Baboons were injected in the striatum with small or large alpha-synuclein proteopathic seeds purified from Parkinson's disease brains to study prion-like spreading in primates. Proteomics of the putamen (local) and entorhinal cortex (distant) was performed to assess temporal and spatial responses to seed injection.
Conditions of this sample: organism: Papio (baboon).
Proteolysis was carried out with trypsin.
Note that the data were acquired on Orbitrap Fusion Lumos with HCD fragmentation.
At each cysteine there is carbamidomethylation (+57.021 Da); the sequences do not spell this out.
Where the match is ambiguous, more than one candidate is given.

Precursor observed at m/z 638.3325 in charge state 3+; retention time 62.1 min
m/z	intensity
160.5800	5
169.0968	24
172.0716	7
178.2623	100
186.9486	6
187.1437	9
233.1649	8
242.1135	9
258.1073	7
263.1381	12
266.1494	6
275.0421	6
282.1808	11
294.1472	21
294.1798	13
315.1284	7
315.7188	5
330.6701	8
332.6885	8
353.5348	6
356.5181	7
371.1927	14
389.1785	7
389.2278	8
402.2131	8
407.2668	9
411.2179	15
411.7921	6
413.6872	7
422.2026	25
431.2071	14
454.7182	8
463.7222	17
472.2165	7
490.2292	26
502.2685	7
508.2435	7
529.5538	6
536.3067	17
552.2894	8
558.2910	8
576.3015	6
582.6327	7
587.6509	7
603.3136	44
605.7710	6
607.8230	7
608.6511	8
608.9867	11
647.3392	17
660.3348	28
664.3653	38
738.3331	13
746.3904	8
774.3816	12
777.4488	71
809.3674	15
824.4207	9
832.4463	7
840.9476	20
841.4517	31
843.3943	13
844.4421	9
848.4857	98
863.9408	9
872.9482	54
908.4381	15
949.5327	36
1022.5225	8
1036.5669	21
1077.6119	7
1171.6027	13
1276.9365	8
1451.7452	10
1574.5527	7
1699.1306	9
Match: APPALFGHTLVASLEDM(+15.99)K
Estimated confidence: 90%
Elemental formula: C86H137N21O26S
Matched intensity: 20%
Measured neutral mass: 1911.976 Da
Annotated peaks:
- b2, 169.0968
- b3, 266.1494
- y2, 294.1472
- y8^2, 454.7182
- y6, 738.3331
- y7, 809.3674
- y15^2, 824.4207
- y16-64^2, 840.9476
- y16-64^2 13C, 841.4517
- y8-64, 844.4421
- y16-18^2, 863.9408
- y16^2, 872.9482
- y8, 908.4381